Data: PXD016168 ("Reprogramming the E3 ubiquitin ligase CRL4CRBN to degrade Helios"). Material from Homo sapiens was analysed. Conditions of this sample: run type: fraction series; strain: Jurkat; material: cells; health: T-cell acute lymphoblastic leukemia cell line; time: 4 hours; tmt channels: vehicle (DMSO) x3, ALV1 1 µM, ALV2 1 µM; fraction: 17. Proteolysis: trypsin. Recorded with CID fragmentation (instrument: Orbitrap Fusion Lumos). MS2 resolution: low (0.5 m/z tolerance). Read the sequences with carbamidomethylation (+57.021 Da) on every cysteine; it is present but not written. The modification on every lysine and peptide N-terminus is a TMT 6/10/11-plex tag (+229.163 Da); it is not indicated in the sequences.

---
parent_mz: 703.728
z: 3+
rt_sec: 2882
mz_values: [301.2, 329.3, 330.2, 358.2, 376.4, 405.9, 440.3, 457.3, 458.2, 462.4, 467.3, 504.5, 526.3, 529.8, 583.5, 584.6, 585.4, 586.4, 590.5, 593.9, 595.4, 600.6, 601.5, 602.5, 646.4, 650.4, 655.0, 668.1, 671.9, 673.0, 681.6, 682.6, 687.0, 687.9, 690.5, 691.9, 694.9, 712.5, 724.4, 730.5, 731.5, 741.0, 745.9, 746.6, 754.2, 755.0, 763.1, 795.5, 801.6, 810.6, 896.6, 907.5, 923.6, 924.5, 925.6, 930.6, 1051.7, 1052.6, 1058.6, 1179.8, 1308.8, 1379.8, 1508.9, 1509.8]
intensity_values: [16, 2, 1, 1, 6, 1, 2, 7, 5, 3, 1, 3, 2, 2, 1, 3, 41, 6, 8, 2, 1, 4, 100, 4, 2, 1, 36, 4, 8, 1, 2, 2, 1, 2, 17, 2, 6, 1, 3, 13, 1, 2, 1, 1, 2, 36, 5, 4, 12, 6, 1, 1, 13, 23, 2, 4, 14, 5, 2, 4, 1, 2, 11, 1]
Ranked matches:
1) QVQPQLQQEAEPQK [firm, 99%]
Modifications: only the fixed ones | Chemical formula: C86[13C]8H155N23[15N]2O29 | Monoisotopic mass: 2108.1632 Da | Matched intensity: 80% | Protein match: Cip1-interacting zinc finger protein (CIZ1, Q9ULV3) | Position in protein: 360-373 | Species: Homo sapiens | Observed mass: 2108.162 Da
Assigned peaks: 301.2 (y3^2), 376.4 (y1), 457.3 (b2), 462.4 (b6^2), 504.5 (y2), 529.8 (y7^2), 585.4 (b3), 586.4 (b3+i), 590.5 (b8^2), 601.5 (y3), 602.5 (y3+i), 655.0 (b9^2), 681.6 (b10-H2O^2), 690.5 (b10^2), 730.5 (y4), 731.5 (y4+i), 755.0 (b11^2), 763.1 (y11^2), 801.6 (y5), 810.6 (b5), 923.6 (b6), 930.6 (y6), 1051.7 (b7), 1052.6 (b7+i), 1058.6 (y7), 1179.8 (b8), 1308.8 (b9), 1379.8 (b10), 1508.9 (b11), 1509.8 (b11+i)